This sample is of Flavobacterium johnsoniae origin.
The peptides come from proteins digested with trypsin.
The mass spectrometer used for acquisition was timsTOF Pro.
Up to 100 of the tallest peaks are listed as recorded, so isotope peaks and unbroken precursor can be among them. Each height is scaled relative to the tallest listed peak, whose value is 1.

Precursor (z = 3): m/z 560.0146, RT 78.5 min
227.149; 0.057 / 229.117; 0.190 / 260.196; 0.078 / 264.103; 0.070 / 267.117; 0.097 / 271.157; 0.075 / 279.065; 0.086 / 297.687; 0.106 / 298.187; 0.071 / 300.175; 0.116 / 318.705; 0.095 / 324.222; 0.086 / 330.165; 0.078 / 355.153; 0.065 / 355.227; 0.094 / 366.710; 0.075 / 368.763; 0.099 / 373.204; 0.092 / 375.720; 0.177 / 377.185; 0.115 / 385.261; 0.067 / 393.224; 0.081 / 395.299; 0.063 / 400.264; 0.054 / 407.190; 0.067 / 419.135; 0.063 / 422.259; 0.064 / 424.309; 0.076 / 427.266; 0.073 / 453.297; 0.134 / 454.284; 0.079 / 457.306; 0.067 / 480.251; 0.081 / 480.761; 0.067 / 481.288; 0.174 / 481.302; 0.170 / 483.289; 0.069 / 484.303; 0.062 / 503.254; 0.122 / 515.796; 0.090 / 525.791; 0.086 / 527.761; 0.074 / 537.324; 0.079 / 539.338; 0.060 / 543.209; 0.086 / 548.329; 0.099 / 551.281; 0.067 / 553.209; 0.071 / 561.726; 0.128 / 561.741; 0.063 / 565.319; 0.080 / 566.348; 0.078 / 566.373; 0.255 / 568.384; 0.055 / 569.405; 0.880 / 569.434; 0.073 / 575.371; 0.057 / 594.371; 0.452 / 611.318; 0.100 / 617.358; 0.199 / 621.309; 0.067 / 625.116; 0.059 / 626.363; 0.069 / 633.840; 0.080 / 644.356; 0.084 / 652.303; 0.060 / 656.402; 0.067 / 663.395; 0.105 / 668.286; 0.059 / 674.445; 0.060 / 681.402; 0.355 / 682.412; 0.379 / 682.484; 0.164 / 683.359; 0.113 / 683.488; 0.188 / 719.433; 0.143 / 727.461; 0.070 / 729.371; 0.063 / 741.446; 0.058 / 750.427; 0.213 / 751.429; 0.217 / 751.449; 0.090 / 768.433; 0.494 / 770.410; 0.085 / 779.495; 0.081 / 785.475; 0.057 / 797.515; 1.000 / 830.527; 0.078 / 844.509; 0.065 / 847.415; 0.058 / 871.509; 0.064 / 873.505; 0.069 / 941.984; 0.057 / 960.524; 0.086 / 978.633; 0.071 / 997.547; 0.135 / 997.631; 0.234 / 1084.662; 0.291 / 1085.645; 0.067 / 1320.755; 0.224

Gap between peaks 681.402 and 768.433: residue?
Observed 87.031, residue mass 87.032, matched to serine (S).

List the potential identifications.
RNPLLSSIDLPLLVK
Assignment confidence: high, 99%
Other possibilities: none found

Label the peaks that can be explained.
271.157 b2; 297.687 b5^2; 298.187 b5^2 13C; 375.720 b7-H2O^2; 481.288 b4; 566.373 a5; 569.405 y5; 594.371 b5; 663.395 b6-H2O; 681.402 b6; 682.484 y6; 750.427 b7-H2O; 768.433 b7; 779.495 y7-H2O; 797.515 y7; 997.631 y9; 1084.662 y10

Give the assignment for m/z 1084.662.
The peak at m/z 1084.662 comes from y10, that is, the last 10 residues (SSIDLPLLVK), charge 1+.

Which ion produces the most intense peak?
It is y7 at m/z 797.515: the last 7 residues (DLPLLVK), charge 1+.

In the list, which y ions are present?
y5, y6, y7, y9 and y10.

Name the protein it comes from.
Uncharacterized protein (SAMN05444388_104162, A0A1M5MFV1), residues 261 to 275.